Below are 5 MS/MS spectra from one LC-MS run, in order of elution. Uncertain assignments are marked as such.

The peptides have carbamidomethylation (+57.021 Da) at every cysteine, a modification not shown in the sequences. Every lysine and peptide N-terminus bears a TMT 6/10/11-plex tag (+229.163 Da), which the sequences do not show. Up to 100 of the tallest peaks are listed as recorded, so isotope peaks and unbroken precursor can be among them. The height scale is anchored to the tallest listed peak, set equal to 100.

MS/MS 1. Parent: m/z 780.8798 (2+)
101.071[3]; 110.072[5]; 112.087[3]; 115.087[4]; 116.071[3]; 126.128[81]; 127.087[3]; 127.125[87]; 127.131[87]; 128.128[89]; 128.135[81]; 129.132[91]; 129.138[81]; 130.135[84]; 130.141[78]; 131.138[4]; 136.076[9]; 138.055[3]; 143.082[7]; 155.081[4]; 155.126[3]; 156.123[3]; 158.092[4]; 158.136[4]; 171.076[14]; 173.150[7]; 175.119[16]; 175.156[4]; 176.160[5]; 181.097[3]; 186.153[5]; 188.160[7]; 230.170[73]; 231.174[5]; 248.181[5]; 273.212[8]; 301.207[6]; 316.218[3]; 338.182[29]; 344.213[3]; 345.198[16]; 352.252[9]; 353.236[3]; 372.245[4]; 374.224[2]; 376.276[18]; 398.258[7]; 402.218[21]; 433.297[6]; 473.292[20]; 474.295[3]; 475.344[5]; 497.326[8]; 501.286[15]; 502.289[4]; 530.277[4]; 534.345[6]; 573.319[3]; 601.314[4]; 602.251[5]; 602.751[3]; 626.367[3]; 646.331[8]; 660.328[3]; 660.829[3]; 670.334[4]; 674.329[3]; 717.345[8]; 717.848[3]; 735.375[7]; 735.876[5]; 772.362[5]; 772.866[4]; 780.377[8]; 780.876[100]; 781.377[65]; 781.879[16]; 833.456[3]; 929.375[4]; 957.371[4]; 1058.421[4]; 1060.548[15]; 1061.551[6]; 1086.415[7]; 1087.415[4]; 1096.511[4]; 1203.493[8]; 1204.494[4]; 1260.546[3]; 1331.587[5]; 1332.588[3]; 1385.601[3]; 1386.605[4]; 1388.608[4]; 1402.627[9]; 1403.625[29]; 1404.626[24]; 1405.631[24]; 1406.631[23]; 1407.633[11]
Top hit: AANCCEEVK with a sodium ion in place of a proton (+21.982 Da) (unlocalised)
Probability correct: 40%
Alternative assignments: something unlisted, 60%
Observed mass: 1559.745 Da
Fragment annotation: tag reporter at 126.128 | tag reporter at 127.125 | tag reporter at 127.131 | tag reporter at 128.128 | tag reporter at 128.135 | tag reporter at 129.132 | tag reporter at 129.138 | tag reporter at 130.135 | tag reporter at 130.141 | tag reporter at 131.138 | cleaved tag at 230.170 | cleaved tag 13C at 231.174 | a1 at 273.212 | b1 at 301.207 | b2 at 372.245 | y1 at 376.276 | y2 at 475.344 | precursor-NH3++ at 772.362 | precursor-NH3++ 13C at 772.866 | precursor++ at 780.876 | precursor++ 13C at 781.377 | precursor++ 13C2 at 781.879 | a6 at 929.375 | b6 at 957.371 | a7 at 1058.421 | b7 at 1086.415 | b7 13C at 1087.415 | y8 at 1260.546

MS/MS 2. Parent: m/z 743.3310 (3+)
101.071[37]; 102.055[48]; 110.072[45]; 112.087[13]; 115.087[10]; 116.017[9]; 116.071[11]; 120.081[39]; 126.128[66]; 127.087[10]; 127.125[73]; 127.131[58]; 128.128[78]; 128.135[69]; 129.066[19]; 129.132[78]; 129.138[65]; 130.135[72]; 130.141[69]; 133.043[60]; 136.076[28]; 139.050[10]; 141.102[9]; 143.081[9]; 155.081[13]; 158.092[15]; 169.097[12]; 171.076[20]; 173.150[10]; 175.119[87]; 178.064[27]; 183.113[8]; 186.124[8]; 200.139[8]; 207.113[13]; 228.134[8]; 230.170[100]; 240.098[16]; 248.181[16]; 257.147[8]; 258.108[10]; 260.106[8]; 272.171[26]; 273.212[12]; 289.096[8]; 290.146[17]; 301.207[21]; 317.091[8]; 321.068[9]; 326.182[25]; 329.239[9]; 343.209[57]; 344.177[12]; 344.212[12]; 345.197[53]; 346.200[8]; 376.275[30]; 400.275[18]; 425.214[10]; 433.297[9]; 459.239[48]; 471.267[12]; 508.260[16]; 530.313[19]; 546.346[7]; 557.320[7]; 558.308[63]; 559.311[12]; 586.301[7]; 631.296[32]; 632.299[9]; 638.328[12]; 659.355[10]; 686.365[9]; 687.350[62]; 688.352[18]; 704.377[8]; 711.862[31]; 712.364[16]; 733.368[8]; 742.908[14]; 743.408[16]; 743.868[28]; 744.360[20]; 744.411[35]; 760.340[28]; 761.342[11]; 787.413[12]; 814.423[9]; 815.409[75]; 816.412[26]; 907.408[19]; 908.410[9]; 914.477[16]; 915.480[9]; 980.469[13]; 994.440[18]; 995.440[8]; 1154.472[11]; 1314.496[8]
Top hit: N[+0.9840]NVEQVCCSFECQPAR
Probability correct: 95%
Elemental formula: C87[13C]4H143N26[15N]O32S3
Error: +2.4 ppm
Observed mass: 2226.971 Da
Stretches of unproven order: P14-A15
Fragment annotation: imm. Q at 101.071 | imm. E at 102.055 | imm. R-NH3 at 112.087 | imm. F at 120.081 | tag reporter at 126.128 | tag reporter at 127.125 | tag reporter at 127.131 | tag reporter at 128.128 | tag reporter at 128.135 | tag reporter at 129.132 | tag reporter at 129.138 | tag reporter at 130.135 | tag reporter at 130.141 | imm. C(cam) at 133.043 | y1-NH3 at 158.092 | y1 at 175.119 | cleaved tag at 230.170 | y3-NH3 at 326.182 | y3 at 343.209 | y3 13C at 344.212 | b1 at 345.197 | b1 13C at 346.200 | b2 at 459.239 | y4 at 471.267 | a3 at 530.313 | b3 at 558.308 | b3 13C at 559.311 | y5 at 631.296 | y5 13C at 632.299 | a4 at 659.355 | b4 at 687.350 | b4 13C at 688.352 | y6 at 760.340 | y6 13C at 761.342 | a5 at 787.413 | b5 at 815.409 | b5 13C at 816.412 | y7 at 907.408 | y7 13C at 908.410 | b6 at 914.477 | b6 13C at 915.480 | y8 at 994.440 | y8 13C at 995.440 | y9 at 1154.472 | y10 at 1314.496

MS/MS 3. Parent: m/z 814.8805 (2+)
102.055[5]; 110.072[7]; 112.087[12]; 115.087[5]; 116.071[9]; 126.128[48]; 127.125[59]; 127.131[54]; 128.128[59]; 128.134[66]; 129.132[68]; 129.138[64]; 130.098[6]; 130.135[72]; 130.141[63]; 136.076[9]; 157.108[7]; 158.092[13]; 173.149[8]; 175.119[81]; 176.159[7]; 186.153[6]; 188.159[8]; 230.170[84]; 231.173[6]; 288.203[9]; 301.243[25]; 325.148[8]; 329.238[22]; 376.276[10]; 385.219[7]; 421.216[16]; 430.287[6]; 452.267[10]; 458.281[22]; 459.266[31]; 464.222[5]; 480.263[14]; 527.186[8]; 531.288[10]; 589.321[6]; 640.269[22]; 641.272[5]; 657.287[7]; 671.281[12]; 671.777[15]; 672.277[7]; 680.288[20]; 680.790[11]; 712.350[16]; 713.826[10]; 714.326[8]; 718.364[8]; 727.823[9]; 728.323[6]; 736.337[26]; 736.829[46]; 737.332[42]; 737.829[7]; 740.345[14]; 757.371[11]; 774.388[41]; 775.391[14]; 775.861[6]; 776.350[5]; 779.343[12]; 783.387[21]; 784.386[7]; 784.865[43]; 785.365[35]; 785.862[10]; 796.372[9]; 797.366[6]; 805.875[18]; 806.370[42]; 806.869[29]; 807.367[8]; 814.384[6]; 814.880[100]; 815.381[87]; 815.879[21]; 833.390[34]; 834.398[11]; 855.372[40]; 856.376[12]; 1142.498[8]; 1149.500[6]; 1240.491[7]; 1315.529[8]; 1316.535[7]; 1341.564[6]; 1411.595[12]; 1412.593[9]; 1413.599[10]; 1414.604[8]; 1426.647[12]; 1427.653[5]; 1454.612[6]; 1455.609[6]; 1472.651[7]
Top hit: VEMEDWEGNLR and a sodium ion in place of a proton (+21.982 Da), position not fixed by the fragments
Probability correct: 90%
Observed mass: 1627.746 Da
Fragment annotation: imm. E at 102.055 | imm. R-NH3 at 112.087 | tag reporter at 126.128 | tag reporter at 127.125 | tag reporter at 127.131 | tag reporter at 128.128 | tag reporter at 128.134 | tag reporter at 129.132 | tag reporter at 129.138 | tag reporter at 130.135 | tag reporter at 130.141 | y1-H2O at 157.108 | y1-NH3 at 158.092 | y1 at 175.119 | cleaved tag at 230.170 | cleaved tag 13C at 231.173 | y2 at 288.203 | a1 at 301.243 | b1 at 329.238 | y3-NH3 at 385.219 | a2 at 452.267 | y4 at 459.266 | b2 at 480.263 | a4 at 712.350 | b4 at 740.345 | y6 at 774.388 | y6 13C at 775.391 | precursor-H2O++ at 805.875 | precursor-NH3++ at 806.370 | precursor-NH3++ 13C at 806.869 | precursor-NH3++ 13C2 at 807.367 | precursor++ at 814.880 | precursor++ 13C at 815.381 | precursor++ 13C2 at 815.879 | b5 at 855.372 | b5 13C at 856.376 | y9 at 1149.500 | b9 at 1341.564

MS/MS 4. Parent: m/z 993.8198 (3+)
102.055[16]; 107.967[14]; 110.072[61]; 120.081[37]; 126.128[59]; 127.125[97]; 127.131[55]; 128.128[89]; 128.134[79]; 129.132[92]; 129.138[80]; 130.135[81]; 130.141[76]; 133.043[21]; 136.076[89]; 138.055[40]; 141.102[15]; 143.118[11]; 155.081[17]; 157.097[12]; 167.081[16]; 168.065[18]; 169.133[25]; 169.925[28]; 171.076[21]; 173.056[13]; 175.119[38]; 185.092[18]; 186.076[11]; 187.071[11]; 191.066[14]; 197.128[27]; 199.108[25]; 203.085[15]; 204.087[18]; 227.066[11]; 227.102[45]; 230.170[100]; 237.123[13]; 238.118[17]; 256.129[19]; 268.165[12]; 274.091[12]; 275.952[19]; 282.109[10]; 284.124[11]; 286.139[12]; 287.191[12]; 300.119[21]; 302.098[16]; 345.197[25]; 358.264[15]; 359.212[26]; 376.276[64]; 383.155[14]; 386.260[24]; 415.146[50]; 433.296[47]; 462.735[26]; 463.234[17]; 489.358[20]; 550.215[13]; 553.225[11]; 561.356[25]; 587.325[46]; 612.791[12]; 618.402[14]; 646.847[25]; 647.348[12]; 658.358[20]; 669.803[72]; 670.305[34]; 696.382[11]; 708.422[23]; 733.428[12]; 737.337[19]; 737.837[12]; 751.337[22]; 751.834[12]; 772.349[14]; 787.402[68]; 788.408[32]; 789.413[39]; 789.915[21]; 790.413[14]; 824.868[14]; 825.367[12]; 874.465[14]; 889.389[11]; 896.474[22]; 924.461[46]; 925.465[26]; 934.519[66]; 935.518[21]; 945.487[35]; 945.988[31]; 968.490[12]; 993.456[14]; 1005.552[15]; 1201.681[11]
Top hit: EIDAEHPSDDYFEPVAPEFQGK as its M+1 isotope
Probability correct: 99%
Elemental formula: C129[13C]8H198N28[15N]2O44
Observed mass: 2978.438 Da (M+1 peak)
Stretches of unproven order: I2-D3, P7-D10, P14-V15, P17-E18
Fragment annotation: imm. E at 102.055 | imm. H at 110.072 | imm. F at 120.081 | tag reporter at 126.128 | tag reporter at 127.125 | tag reporter at 127.131 | tag reporter at 128.128 | tag reporter at 128.134 | tag reporter at 129.132 | tag reporter at 129.138 | tag reporter at 130.135 | tag reporter at 130.141 | imm. Y at 136.076 | cleaved tag at 230.170 | int PVA at 268.165 | int PSD-H2O at 282.109 | int PSD at 300.119 | y1-H2O at 358.264 | b1 at 359.212 | y1 at 376.276 | int PSDD at 415.146 | y2 at 433.296 | b6++ at 462.735 | b6++ 13C at 463.234 | y3 at 561.356 | b3 at 587.325 | b4 at 658.358 | b10++ at 669.803 | b10++ 13C at 670.305 | y4 at 708.422 | b11++ at 751.337 | b11++ 13C at 751.834 | b5 at 787.402 | b5 13C at 788.408 | b12++ at 824.868 | b12++ 13C at 825.367 | b13++ at 889.389 | b6 at 924.461 | b6 13C at 925.465 | y6 at 934.519 | y6 13C at 935.518 | y7 at 1005.552 | y9 at 1201.681

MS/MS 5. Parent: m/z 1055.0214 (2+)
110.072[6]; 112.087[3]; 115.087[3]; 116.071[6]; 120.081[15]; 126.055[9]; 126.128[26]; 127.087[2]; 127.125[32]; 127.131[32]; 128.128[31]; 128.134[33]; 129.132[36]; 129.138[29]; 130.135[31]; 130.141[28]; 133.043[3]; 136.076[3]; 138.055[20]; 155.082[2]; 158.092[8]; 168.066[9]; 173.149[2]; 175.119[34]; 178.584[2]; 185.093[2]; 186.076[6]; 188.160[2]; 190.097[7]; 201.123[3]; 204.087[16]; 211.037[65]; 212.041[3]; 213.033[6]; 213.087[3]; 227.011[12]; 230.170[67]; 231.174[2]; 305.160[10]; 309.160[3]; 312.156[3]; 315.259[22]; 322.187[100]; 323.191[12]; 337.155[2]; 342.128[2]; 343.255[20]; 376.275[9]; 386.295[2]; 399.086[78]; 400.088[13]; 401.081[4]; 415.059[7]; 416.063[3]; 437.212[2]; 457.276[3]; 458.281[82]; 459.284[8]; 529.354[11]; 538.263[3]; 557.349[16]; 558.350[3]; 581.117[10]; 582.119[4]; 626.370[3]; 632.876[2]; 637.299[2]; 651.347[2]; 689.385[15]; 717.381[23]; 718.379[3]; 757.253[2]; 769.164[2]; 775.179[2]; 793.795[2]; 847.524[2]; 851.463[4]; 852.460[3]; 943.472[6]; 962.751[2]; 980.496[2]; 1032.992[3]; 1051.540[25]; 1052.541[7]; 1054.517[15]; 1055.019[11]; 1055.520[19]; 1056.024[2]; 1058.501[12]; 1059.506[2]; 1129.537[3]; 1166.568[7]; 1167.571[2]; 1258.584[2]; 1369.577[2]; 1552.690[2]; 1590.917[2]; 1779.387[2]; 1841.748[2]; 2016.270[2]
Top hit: IDVCPEN[+0.9840]AEVTLTDFR
Probability correct: 99%
Elemental formula: C88[13C]4H146N21[15N]O32S
Error: -0.8 ppm
Observed mass: 2108.028 Da
Stretches of unproven order: P5-E6, V10-T11
Fragment annotation: imm. R-NH3 at 112.087 | imm. F at 120.081 | tag reporter at 126.128 | tag reporter at 127.125 | tag reporter at 127.131 | tag reporter at 128.128 | tag reporter at 128.134 | tag reporter at 129.132 | tag reporter at 129.138 | tag reporter at 130.135 | tag reporter at 130.141 | imm. C(cam) at 133.043 | y1-NH3 at 158.092 | y1 at 175.119 | int VT at 201.123 | cleaved tag at 230.170 | cleaved tag 13C at 231.174 | y2-NH3 at 305.160 | a1 at 315.259 | y2 at 322.187 | y2 13C at 323.191 | int PEN[+0.9840] at 342.128 | b1 at 343.255 | y3 at 437.212 | b2 at 458.281 | b2 13C at 459.284 | a3 at 529.354 | y4 at 538.263 | b3 at 557.349 | b3 13C at 558.350 | y5 at 651.347 | a4 at 689.385 | b4 at 717.381 | b4 13C at 718.379 | y7 at 851.463 | y7 13C at 852.460 | b6 at 943.472 | y8 at 980.496 | y9 at 1051.540 | y9 13C at 1052.541 | precursor++ at 1055.019 | precursor++ 13C at 1055.520 | precursor++ 13C2 at 1056.024 | b7 at 1058.501 | b7 13C at 1059.506 | b8 at 1129.537 | y10 at 1166.568 | y10 13C at 1167.571 | b9 at 1258.584 | y13 at 1552.690

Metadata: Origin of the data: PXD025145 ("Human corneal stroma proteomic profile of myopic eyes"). Taxon: Homo sapiens. Lenticule stroma pooled, SDT lysis, FASP trypsin digestion, TMT labelling (6 channels), high-pH reversed-phase fractionation; nano-LC C18, Q Exactive positive mode, data-dependent top-10 HCD. Experimental condition: run type: fraction series; material: corneal stroma tissue (surgical lenticule); clinical group: myopia; tmt channels: low myopia (3 pools) and high myopia (3 pools); fraction: fraction 2. Digestion enzyme: trypsin. Precursors were fragmented using HCD; instrument: Q Exactive.